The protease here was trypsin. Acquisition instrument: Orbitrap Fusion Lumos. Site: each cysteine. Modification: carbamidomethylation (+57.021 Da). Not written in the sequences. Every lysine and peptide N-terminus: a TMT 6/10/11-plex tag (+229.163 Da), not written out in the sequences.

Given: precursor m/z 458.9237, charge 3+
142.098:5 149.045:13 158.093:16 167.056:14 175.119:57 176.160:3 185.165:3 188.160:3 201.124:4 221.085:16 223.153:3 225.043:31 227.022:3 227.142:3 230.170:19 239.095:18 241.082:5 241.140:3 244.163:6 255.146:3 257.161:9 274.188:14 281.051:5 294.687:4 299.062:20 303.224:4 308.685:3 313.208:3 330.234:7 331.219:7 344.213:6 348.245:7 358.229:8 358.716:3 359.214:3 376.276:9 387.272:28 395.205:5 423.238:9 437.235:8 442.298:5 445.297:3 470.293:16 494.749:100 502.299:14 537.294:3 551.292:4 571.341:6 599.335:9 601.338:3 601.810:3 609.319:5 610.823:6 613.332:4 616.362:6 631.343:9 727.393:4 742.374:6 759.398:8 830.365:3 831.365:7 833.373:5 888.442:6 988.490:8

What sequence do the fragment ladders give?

The neutral mass of the precursor (m/z 458.9237, 3+) is 1373.749 Da.

Beginning at water plus a proton (19.018), read the y ions from the C-terminus:
y1 175.119: +156.101 = R
y2 274.188: +99.069 = V
y3 387.272: +113.084 = L/I
y4 502.299: +115.027 = D
y5 631.343: +129.044 = E
y6 759.398: +128.055 = Q
y7 888.442: +129.044 = E
From the final y ion to the whole peptide (MH+): 486.31 = possibly R + T, after taking off the terminal +229.16

Reading the b ions from the N-terminus, with a proton (1.007) as the start:
b1 331.219: +330.212 = T with the terminal +229.16
b3 616.362: +285.143 = possibly E + R, or V + W
b? 988.490: +372.128 = an unread stretch
Last b ion to whole peptide (MH+, less water): 368.26 = an unread stretch

From b 331.219, y 888.442 and the neutral mass: 156.10 = R

Matched peptide: TREQEDIVR. Calculated mass: 1373.747 Da. The ladders do not distinguish L from I.

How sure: very high
Peak assignments:
494.749 b6++
175.119 y1
387.272 y3
230.170 whole tag
158.093 y1-NH3
470.293 b2-NH3
502.299 y4
274.188 y2
599.335 b3-NH3
631.343 y5
257.161 y2-NH3
988.490 b6
437.235 b5++
759.398 y6
331.219 b1
742.374 y6-NH3
616.362 b3
244.163 b2++
888.442 y7
613.332 y5-H2O
303.224 a1
551.292 b7++
727.393 b4-NH3
308.685 b3++